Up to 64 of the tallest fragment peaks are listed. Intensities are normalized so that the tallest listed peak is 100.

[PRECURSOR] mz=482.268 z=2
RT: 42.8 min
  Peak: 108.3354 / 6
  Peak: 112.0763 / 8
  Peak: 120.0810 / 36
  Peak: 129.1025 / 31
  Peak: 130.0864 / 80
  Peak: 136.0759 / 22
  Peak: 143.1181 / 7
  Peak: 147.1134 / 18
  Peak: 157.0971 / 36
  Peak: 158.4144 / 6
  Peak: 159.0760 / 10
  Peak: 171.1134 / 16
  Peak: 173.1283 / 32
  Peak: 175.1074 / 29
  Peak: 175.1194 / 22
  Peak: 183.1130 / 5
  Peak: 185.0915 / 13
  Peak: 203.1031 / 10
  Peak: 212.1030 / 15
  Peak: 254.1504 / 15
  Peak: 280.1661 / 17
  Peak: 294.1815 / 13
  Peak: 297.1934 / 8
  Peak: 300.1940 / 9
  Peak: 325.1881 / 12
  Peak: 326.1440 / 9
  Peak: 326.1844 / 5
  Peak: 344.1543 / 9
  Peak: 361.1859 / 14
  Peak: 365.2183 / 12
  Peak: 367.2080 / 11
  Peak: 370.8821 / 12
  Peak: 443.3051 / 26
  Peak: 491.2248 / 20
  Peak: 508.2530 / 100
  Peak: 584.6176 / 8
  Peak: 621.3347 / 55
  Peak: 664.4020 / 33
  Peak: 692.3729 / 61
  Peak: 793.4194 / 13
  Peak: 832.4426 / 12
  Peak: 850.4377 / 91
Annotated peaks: {"120.08": "imm F", "143.12": "a2", "159.08": "internal-GT", "171.11": "b2", "175.12": "y1", "254.15": "b3-H2O", "325.19": "b4-H2O", "344.15": "y3-NH3", "361.19": "y3", "491.22": "y4-NH3", "508.25": "y4", "621.33": "y5", "692.37": "y6", "793.42": "y7", "832.44": "y8-H2O", "850.44": "y8"}
Plausible peptides:
* IGTAIFGER - 99%
Modifications: none
Bonds covered: 7 of 8

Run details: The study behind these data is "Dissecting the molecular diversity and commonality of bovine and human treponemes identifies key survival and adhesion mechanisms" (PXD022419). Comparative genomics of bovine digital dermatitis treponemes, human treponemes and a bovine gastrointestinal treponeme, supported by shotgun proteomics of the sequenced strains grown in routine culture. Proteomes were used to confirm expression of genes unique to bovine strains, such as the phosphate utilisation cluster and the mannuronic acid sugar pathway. Experimental condition: material: cell pellet. Protein cleavage by trypsin. The spectra were recorded on Q Exactive.